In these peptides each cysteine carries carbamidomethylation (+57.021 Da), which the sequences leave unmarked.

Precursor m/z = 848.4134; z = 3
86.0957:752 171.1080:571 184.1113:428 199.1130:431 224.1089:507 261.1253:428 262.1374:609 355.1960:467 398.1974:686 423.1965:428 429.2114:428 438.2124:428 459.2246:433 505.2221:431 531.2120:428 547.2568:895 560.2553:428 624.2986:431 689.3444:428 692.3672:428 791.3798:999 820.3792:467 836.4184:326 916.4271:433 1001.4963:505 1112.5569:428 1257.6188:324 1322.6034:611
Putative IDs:
1. FDLEIAVEQQLGAQPLPFPGMDK (0.90)
Mods: none
Elemental formula: C116H179N27O35S
Precursor error: -23.3 ppm
Bonds covered: 7 of 22
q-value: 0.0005
Protein: Cleavage and polyadenylation specificity factor subunit 4 (CPSF4, O95639)
Species: Homo sapiens
Observed mass: 2542.218 Da
Annotated peaks:
m/z 86.0957: immonium L/I
m/z 262.1374: y(2)+
m/z 505.2221: b(4)+
m/z 547.2568: y(5)+
m/z 689.3444: b(6)+
m/z 791.3798: y(7)+
m/z 1001.4963: y(9)+
m/z 1112.5569: y(10)-NH3+
m/z 1257.6188: y(12)+

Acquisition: The sample was obtained from Homo sapiens. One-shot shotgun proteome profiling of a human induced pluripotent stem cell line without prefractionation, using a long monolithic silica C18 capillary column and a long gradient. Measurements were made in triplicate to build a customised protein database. Sample details: strain: 201B7 induced pluripotent stem cell line (passage 32); material: cell lysate tryptic digest. Digested with trypsin. Note that the instrument was TripleTOF 5600.